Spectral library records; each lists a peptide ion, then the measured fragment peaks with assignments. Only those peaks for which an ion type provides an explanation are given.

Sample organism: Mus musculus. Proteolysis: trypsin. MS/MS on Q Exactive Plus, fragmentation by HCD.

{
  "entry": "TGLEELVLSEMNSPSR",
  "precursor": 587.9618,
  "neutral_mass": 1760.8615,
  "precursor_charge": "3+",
  "msms": [[159.076, 196, "b2"], [175.119, 569, "y1"], [244.165, 300, "a3"], [272.160, 202, "b3"], [342.176, 95, "y3-NH3"], [359.203, 509, "y3"], [372.177, 243, "LEE internal"], [383.191, 75, "b4-H2O"], [401.206, 177, "b4"], [446.237, 516, "y4"], [512.235, 208, "b5-H2O"], [530.247, 256, "b5"], [542.269, 80, "y5-H2O"], [543.252, 270, "y5-NH3"], [560.277, 1000, "y5"], [625.317, 197, "b6-H2O"], [643.330, 448, "b6"], [673.308, 73, "y6-H2O"], [691.317, 780, "y6"], [724.388, 95, "b7-H2O"], [742.401, 406, "b7"], [820.359, 370, "y7"], [889.379, 176, "y8-H2O"], [890.372, 181, "y8-NH3"], [907.393, 966, "y8"], [1020.474, 318, "y9"]]
}
How sure: very strong

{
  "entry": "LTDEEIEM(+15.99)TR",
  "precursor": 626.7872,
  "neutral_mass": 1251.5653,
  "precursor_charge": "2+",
  "msms": [[102.055, 338, "imm E"], [175.119, 812, "y1"], [187.144, 943, "a2"], [197.128, 311, "b2-H2O"], [215.139, 597, "b2"], [312.156, 277, "b3-H2O"], [330.166, 181, "b3"], [423.201, 226, "y3"], [488.248, 429, "y4-CH4SO"], [552.242, 725, "y4"], [601.331, 544, "y5-CH4SO"], [665.328, 589, "y5"], [730.373, 531, "y6-CH4SO"], [794.370, 507, "y6"], [859.413, 349, "y7-CH4SO"], [923.407, 434, "y7"], [974.441, 1000, "y8-CH4SO"], [1038.442, 709, "y8"], [1075.484, 268, "y9-CH4SO"]]
}
How sure: very strong

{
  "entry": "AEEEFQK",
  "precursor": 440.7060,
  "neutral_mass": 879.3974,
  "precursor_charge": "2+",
  "msms": [[84.045, 198, "imm E-H2O"], [84.081, 230, "imm K-NH3"], [101.071, 84, "imm Q"], [101.108, 13, "imm K"], [102.055, 500, "imm E"], [120.081, 231, "imm F"], [129.102, 295, "y1-H2O"], [130.086, 146, "y1-NH3"], [147.113, 248, "y1"], [173.092, 1000, "a2"], [201.087, 413, "b2"], [257.161, 117, "y2-H2O"], [258.145, 197, "y2-NH3"], [275.171, 119, "y2"], [330.131, 22, "b3"], [388.149, 64, "EEF-H2O internal"], [405.178, 29, "EFQ internal"], [406.164, 36, "EEF internal"], [422.240, 229, "y3"], [533.274, 56, "y4-H2O"], [551.282, 116, "y4"], [662.315, 107, "y5-H2O"], [680.325, 330, "y5"], [791.355, 43, "y6-H2O"], [809.365, 70, "y6"]]
}
How sure: very strong